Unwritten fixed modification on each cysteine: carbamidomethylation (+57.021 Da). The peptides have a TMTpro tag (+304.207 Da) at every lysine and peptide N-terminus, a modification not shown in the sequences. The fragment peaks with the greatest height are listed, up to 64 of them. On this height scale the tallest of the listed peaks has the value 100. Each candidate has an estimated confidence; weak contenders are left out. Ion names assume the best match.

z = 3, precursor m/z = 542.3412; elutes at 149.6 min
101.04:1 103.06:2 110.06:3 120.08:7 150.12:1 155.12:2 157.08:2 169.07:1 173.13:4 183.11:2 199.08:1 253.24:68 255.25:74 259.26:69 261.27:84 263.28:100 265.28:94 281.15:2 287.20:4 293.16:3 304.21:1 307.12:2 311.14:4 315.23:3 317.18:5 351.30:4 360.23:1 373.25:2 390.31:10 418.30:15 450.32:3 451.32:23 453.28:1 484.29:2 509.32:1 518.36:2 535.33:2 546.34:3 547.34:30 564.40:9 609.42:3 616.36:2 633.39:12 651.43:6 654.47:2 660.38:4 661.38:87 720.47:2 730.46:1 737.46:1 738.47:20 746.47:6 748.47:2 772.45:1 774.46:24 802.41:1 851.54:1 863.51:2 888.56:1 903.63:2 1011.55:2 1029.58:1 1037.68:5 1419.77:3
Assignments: 360.23 -> y7³⁺ | 418.30 -> b1 | 451.32 -> y1 | 547.34 -> b2 | 564.40 -> y2 | 633.39 -> a3 | 651.43 -> y3 | 661.38 -> b3 | 738.47 -> y4 | 746.47 -> a4 | 774.46 -> b4
Top candidate: LENIISSLK
Assignment confidence: confident
Explained intensity: 28%
Bond coverage: 8 of 8
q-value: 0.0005
From protein: Vacuolar protein sorting-associated protein 13A isoform X4 (Vps13a, A0A9J7FLN3)
Location: 1425-1433
Precursor neutral mass: 1624.002 Da

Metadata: The sample was taken from Cricetulus griseus. Sample details: run type: fraction series; strain: CHO-K1 GS; material: cells; extract: tryptic peptides, high pH reversed-phase fraction; fraction: fraction 4. Proteins were digested with trypsin. Data acquired on timsTOF Pro.